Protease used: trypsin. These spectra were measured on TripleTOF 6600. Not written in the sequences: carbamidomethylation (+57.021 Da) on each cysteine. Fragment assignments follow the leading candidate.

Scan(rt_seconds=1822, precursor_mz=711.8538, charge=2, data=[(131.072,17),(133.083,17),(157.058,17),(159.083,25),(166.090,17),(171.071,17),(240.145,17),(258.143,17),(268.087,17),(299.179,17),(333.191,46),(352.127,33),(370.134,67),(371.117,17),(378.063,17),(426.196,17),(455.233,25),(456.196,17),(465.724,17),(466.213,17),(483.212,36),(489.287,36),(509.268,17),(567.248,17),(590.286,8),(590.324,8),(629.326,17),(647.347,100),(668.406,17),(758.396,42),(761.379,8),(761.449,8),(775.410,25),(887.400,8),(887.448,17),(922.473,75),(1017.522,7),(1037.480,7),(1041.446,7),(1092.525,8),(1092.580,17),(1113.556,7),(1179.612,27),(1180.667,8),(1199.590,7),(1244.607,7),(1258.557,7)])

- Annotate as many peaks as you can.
  333.191 y2 +WK, 489.287 y4 +GV, 590.324 y5 +T, 647.347 y6 +G, 775.410 y7 +Q, 922.473 y8 +F, 1092.580 y10 +GL, 1179.612 y11 +S, 370.134 b4-H2O, 371.117 b4-NH3, 483.212 b5-H2O, 258.143 internal SGL

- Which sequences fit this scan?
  {"ENSGLFQGTGVWK": 0.99}

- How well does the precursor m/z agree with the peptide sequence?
  -0.6 ppm, based on a calculated m/z of 711.8542.

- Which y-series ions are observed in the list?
  y2, y4, y5, y6, y7, y8, y10 and y11.

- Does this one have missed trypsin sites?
  None.